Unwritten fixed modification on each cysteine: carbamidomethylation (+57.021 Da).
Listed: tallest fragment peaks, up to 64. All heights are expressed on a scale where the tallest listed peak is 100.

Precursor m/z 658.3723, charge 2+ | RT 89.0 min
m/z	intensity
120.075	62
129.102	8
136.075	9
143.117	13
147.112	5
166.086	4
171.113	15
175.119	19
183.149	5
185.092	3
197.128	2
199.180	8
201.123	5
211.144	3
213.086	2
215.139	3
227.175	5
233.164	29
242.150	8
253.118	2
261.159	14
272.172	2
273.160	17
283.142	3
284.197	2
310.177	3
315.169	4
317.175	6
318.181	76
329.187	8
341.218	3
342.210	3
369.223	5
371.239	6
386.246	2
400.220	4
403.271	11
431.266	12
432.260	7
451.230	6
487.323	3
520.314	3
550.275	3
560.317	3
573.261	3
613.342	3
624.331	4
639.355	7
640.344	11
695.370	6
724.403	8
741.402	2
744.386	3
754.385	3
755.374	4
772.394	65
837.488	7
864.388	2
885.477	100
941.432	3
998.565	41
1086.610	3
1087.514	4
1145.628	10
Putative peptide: GLFIIDPQGTVR
Estimated probability: 0.99
Chemical formula: C60H98N16O17
Error: +0.4 ppm
Matched intensity: 67%
Bonds covered: 8 of 11
Neutral mass: 1314.730 Da
Peaks accounted for:
143.117: a2
171.113: b2
175.119: y1
185.092: internal-DP-CO
199.180: internal-II-CO
201.123: internal-TV
213.086: internal-DP
227.175: internal-II
233.164: internal-LF-CO
261.159: internal-LF
283.142: internal-PQG
318.181: b3
329.187: y6++
403.271: a4
431.266: b4
432.260: y4
560.317: y5
639.355: y6-H2O
640.344: y6-NH3
754.385: y7-H2O
755.374: y7-NH3
772.394: y7
885.477: y8
998.565: y9
1145.628: y10

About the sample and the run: Sample conditions: organism: Cuerna striata; material: spermatostyles (pooled from several males); extract: SDS-PAGE gel slice, in-gel tryptic digest; fraction: gel slice 4. Cleaved with trypsin. Analysis was carried out on Orbitrap Fusion Lumos.